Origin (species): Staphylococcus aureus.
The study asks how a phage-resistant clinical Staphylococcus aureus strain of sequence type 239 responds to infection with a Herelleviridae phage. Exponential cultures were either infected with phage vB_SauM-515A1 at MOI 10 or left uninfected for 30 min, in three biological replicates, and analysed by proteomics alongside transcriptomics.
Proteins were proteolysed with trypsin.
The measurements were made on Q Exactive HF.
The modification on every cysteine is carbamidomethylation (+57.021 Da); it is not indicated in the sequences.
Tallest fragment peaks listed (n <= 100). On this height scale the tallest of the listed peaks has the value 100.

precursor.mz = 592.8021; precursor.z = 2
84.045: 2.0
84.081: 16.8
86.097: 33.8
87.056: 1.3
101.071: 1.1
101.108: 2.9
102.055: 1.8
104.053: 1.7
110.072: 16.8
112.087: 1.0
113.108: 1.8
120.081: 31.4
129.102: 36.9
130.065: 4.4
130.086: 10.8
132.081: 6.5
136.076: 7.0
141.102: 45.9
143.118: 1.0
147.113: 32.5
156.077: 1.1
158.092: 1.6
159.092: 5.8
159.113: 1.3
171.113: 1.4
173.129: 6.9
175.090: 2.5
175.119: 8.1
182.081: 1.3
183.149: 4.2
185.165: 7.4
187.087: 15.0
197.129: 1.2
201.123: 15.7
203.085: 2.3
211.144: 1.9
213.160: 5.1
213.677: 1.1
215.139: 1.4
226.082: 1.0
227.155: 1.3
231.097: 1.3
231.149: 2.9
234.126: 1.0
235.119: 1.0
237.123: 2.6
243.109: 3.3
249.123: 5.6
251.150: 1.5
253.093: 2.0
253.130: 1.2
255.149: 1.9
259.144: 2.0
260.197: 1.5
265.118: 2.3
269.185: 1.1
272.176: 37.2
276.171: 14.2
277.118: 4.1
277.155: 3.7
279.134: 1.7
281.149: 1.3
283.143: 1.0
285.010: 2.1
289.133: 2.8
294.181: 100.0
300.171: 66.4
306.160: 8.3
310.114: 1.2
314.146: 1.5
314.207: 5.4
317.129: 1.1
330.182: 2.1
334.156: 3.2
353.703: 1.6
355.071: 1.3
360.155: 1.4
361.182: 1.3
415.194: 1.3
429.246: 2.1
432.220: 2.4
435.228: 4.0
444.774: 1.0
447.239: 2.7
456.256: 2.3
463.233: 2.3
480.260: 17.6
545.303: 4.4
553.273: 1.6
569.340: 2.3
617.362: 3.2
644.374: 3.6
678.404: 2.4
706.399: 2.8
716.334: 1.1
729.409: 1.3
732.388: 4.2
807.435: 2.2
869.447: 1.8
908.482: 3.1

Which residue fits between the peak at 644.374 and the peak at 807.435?
Gap: 163.061 | Match: tyrosine (Y) | Residue mass: 163.063

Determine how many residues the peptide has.
10 amino acid residues.

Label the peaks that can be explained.
  175.12 y1
  361.18 y3
  432.22 y4
  545.30 y5
  644.37 y6
  807.44 y7
  908.48 y8
  277.12 b2
  158.09 y1-NH3
  415.19 y4-NH3
  360.16 b3-H2O
  249.12 a2
  84.05 E-H2O immonium
  86.10 L/I immonium
  102.06 E immonium
  112.09 R-NH3 immonium
  120.08 F immonium
  136.08 Y immonium

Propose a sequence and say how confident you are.
FETYVIAGER
ID confidence: confident

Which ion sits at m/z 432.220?
The peak at m/z 432.220 belongs to y4, i.e. the last 4 residues (AGER), charge 1+.

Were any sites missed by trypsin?
No missed cleavages.

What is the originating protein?
Aspartate 1-decarboxylase (panD, P65664), residues 55 to 64.

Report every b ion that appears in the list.
b2.